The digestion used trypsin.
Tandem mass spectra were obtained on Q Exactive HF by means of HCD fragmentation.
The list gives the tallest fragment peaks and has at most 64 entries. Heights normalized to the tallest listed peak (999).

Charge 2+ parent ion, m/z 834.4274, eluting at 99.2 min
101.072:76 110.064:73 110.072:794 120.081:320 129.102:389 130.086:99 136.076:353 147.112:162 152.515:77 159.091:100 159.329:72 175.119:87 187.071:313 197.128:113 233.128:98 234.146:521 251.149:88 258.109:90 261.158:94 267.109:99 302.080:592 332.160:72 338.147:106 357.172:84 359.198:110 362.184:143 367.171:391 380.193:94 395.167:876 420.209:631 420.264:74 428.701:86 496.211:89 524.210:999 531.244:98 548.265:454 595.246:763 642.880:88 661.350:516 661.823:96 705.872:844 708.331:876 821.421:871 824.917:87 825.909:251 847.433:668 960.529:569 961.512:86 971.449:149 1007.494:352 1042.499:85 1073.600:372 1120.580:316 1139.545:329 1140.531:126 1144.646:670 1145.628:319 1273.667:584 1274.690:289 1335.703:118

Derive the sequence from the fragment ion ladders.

In neutral form, the 2+ precursor at m/z 834.4274 has a mass of 1666.840 Da.

y ions read from the C-terminal end; the starting point is water plus a proton (19.018):
y1 147.112: +128.094 = K
y2 234.146: +87.034 = S
y ion 420.209: +186.063 = a mass that would fit W, or A + D, or E + G
y ion 548.265: +128.056 = Q
y ion 661.350: +113.085 = L/I
y ion 847.433: +186.083 = W
y ion 1073.600: +226.167 = perhaps L/I + L/I
y ion 1144.646: +71.046 = A
Remainder from the last y ion to MH+: 523.20 = residues left unassigned

b series, reading in from the N-terminus, initial value a proton (1.007):
b ion 187.071: +186.064 = a mass that would fit W, or A + D, or E + G
b ion 258.109: +71.038 = A
b ion 395.167: +137.058 = H
b ion 524.210: +129.043 = E
b ion 595.246: +71.036 = A
b ion 708.331: +113.085 = L/I
b ion 821.421: +113.090 = L/I
b ion 1007.494: +186.073 = W
b ion 1120.580: +113.086 = L/I

Partial sequence: {186.064}AHEALLWLQ{186.063}SK. Read L as L or I.

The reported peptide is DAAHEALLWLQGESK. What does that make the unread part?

186.064: DA, 186.064 by calculation
186.063: GE, 186.064 by calculation
Calculated mass 1666.831 Da; observed 1666.840 Da.

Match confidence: 90%
Peak annotations:
m/z 101.07: imm(Q)
m/z 110.07: imm(H)
m/z 129.10: y1-H2O
m/z 130.09: y1-NH3
m/z 147.11: y1
m/z 159.09: imm(W)
m/z 187.07: b2
m/z 234.15: y2
m/z 258.11: b3
m/z 267.11: internal-HE
m/z 338.15: internal-AHE
m/z 367.17: a4
m/z 395.17: b4
m/z 420.21: y4
m/z 524.21: b5
m/z 531.24: y5-NH3
m/z 548.27: y5
m/z 595.25: b6
m/z 661.35: y6
m/z 705.87: y12(2+)
m/z 708.33: b7
m/z 821.42: b8
m/z 825.91: prec-NH3(2+)
m/z 847.43: y7
m/z 1007.49: b9
m/z 1073.60: y9
m/z 1120.58: b10
m/z 1144.65: y10
m/z 1273.67: y11